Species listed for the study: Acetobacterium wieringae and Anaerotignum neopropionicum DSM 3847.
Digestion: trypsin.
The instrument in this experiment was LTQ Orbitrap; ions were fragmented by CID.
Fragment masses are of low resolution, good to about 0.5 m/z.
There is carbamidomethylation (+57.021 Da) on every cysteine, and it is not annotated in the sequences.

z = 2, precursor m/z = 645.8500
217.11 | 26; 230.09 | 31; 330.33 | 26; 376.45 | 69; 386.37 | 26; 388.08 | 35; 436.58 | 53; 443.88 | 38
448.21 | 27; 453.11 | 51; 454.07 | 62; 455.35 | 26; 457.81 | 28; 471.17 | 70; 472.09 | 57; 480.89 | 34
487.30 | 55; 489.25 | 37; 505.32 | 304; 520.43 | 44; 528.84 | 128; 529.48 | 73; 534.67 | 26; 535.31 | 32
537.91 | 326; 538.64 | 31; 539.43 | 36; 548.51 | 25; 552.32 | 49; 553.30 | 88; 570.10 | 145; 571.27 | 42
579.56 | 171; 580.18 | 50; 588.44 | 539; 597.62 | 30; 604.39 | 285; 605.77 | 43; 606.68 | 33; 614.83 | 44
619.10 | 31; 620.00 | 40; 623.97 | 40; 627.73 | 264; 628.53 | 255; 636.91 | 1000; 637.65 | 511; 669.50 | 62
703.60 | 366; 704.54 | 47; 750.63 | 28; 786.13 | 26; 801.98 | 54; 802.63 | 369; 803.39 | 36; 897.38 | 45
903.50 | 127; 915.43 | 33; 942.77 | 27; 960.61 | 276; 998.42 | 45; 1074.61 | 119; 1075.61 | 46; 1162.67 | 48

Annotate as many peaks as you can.
217.11 b2, 376.45 y3, 388.08 b4, 471.17 b5-H2O, 487.30 y4-H2O, 489.25 b5, 505.32 y4, 528.84 y10-H2O²⁺, 537.91 y10²⁺, 570.10 b6-H2O, 579.56 y11-H2O²⁺, 588.44 b6 or y11²⁺, 604.39 y5, 636.91 precursor-H2O²⁺, 669.50 b7-H2O, 703.60 y6, 704.54 y6 13C, 802.63 y7, 897.38 b9-H2O, 903.50 y8, 915.43 b9, 960.61 y9, 998.42 b10-H2O, 1074.61 y10, 1075.61 y10 13C

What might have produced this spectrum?
DTNGTVVVETKK (confidence 0.99)

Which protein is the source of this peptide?
Clostridial hydrophobic W (FXB42_07820, A0A5D0WNU2, Acetobacterium wieringae), residues 332 to 343.

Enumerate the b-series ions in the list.
b2, b4, b5 and b9.

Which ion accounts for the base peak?
At m/z 636.91: precursor-H2O²⁺, corresponding to the whole peptide after loss of water.

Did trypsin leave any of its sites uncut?
Missed after K11; count 1.